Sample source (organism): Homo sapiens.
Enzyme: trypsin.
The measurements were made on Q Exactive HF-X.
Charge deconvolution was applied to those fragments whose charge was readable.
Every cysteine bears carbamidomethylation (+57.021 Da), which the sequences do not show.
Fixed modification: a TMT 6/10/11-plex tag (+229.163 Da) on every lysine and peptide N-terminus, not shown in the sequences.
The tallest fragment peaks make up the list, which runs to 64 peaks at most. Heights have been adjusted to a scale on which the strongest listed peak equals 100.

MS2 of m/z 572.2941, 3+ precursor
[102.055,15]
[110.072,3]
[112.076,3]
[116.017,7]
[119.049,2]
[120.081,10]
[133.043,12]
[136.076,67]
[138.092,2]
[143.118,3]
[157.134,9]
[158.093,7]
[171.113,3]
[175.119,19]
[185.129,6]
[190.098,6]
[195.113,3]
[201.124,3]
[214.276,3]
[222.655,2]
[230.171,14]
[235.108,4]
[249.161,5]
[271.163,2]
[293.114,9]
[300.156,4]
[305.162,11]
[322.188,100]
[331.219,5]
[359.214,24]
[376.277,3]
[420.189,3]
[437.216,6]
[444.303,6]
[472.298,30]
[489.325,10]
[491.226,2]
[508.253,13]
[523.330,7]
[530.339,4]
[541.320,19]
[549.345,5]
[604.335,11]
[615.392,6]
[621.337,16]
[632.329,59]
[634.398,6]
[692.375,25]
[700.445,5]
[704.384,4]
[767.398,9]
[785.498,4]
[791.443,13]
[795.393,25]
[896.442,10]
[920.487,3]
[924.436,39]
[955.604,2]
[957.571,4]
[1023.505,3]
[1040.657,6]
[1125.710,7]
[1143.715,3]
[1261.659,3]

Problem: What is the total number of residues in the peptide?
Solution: 12 residues long.

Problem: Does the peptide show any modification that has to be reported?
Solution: No modifications to list.

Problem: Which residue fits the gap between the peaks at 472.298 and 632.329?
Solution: The residue matching the gap of 160.031 is cysteine (C) with carbamidomethylation, residue mass 160.031.

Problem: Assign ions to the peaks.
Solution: {"102.055": "imm. E", "120.081": "imm. F", "133.043": "imm. C(cam)", "136.076": "imm. Y", "143.118": "internal-VA-CO", "157.134": "internal-AL-CO", "158.093": "y1-NH3+", "171.113": "internal-VA", "175.119": "y1+", "185.129": "internal-AL", "230.171": "cleaved tag", "293.114": "internal-YE", "300.156": "internal-EVA", "305.162": "y2-NH3+", "322.188": "y2+", "331.219": "a1+", "359.214": "b1+", "420.189": "y3-NH3+", "437.216": "y3+", "444.303": "a2+", "472.298": "b2+", "491.226": "y4-NH3+", "508.253": "y4+", "604.335": "a3+", "621.337": "y5+", "632.329": "b3+", "692.375": "y6+", "767.398": "a4+", "791.443": "y7+", "795.393": "b4+", "896.442": "a5+", "920.487": "y8+", "924.436": "b5+", "1023.505": "b6+"}

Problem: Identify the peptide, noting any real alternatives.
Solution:
- EICYEVALADFR: 99%

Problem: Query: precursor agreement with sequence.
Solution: Calculated m/z: 572.2939; error: +0.3 ppm.